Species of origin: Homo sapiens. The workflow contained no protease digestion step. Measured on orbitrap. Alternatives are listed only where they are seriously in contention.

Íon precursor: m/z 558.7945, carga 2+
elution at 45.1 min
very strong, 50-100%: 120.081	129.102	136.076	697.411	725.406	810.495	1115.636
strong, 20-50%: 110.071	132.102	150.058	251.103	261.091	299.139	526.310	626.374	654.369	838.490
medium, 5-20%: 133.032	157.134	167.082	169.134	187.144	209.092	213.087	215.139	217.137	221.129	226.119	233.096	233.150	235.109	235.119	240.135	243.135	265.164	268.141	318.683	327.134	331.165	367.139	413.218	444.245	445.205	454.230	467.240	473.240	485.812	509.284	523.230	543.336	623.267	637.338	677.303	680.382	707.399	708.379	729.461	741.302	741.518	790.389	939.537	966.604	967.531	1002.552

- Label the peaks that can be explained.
  150.06 y1; 526.31 b4; 654.37 b5; 725.41 b6; 838.49 b7; 967.53 b8; 261.09 y2-H2O; 268.14 b2-NH3; 509.28 b4-NH3; 637.34 b5-NH3; 318.68 b5-H2O(2+); 707.40 b6-H2O; 708.38 b6-NH3; 626.37 a5; 697.41 a6; 810.50 a7; 939.54 a8

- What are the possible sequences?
  QRLQQALEM, probable

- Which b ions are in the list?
  b4, b5, b6, b7 and b8.

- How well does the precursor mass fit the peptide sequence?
  m/z (calc) = 558.7951; error = -1.1 ppm.

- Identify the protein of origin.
  Enhancer of filamentation 1 (NEDD9, Q14511), residues 414 to 422.

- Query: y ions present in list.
  y1.